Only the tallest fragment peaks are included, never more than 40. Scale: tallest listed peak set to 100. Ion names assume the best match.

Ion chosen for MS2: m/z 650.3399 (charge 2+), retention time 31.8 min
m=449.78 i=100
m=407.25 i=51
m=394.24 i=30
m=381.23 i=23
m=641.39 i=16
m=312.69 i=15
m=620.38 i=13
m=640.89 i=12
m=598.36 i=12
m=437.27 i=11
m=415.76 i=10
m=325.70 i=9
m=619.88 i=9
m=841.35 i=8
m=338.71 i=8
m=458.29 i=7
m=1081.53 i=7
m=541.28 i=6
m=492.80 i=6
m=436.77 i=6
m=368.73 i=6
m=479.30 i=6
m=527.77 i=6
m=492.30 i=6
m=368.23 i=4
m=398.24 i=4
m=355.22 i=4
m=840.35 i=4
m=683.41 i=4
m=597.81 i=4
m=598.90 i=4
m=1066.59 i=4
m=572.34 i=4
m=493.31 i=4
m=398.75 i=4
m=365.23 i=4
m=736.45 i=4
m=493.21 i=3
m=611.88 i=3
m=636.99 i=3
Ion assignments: y6(2+) 368.73, b9(2+) 541.28, b10(2+) 597.81, y6 736.45, b7 840.35, b9 1081.53
Assignment: SM[Oxidation]NSQYLKLLS
Match confidence: 0.90
Mods: oxidation on M2; Chemical formula: C56H94N14O19S; Calculated monoisotopic mass: 1298.6540 Da; Precursor error: +8.6 ppm; Intensity explained: 7%; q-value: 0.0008; Protein: Lysosomal protective protein (Ctsa, P16675); Position in protein: 370-380; Organism: Mus musculus; Measured neutral mass: 1298.665 Da

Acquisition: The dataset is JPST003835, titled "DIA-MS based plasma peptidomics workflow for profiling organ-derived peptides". Sample: Mus musculus. Recorded for this sample: material: liver; extract: endogenous peptide extract. No protease was added before measurement. Run on timsTOF HT.